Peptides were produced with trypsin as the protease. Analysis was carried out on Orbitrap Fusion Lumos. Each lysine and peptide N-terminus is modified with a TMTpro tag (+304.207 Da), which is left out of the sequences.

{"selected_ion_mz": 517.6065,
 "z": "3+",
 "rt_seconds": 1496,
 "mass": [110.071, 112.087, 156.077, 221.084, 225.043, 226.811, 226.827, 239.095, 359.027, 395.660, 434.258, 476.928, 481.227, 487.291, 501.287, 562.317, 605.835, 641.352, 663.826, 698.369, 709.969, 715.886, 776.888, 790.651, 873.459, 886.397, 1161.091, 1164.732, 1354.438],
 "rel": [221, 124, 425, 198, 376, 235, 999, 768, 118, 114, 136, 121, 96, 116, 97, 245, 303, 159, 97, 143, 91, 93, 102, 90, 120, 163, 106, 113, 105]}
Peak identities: 156.077 y(1) | 605.835 b(5)^2 | 110.071 H immonium | 641.352 b(6)^2 | 698.369 b(7)^2 | 434.258 b(1)
Ranking:
1. EKDNDANH (confidence 0.95)
Elemental formula: C52[13C]14H105N15[15N]4O23; Calculated mass: 1549.7982 Da; Share of listed intensity explained: 23%; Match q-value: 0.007; Precursor neutral mass: 1549.798 Da; Order taken from the database: K2-D5